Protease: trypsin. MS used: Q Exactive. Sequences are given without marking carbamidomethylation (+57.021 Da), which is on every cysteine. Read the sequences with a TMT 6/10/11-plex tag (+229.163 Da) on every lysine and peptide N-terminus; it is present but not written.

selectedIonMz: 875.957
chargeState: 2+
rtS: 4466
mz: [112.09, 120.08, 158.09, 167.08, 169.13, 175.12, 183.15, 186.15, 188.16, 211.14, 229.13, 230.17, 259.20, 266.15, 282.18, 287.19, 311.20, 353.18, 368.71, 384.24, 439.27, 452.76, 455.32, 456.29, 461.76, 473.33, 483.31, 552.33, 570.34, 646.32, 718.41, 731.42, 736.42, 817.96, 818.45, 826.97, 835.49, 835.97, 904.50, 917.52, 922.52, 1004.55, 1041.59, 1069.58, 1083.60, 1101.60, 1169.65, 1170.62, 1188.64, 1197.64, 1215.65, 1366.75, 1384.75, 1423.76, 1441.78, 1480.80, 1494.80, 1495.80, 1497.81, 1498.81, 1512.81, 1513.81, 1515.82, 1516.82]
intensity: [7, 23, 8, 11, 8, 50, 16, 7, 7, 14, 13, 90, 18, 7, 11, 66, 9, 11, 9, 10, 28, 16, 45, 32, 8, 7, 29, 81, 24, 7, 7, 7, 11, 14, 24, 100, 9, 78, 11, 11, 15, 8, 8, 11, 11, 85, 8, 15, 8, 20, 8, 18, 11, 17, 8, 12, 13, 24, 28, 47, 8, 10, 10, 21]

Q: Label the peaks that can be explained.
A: imm. R-NH3 112.09; imm. F 120.08; y1-NH3 158.09; y1 175.12; int. PL-CO 183.15; int. PL 211.14; y2-NH3 229.13; whole tag 230.17; a1 259.20; int. PLA 282.18; b1 287.19; b2 384.24; y4-NH3 439.27; a3 455.32; y4 456.29; b3 483.31; b4-H3PO4 552.33; int. PSVSFQ 646.32; y6 731.42; b6-H3PO4 736.42; y7 818.45; parent-H3PO4 2+ 826.97; b7-H3PO4 835.49; y8 917.52; b8-H3PO4 922.52; y9 1004.55; b9-H3PO4 1069.58; y10-H2O 1083.60; y10 1101.60; y11-H3PO4 1170.62; b10-H3PO4 1197.64; y13-H3PO4 1366.75

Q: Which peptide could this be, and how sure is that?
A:
1. GPVS[Phospho]PSVSFQPLAR (0.98)

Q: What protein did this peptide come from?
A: Mitochondrial antiviral-signaling protein (MAVS, Q7Z434), residues 219 to 232.

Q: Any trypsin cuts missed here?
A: Count: 0.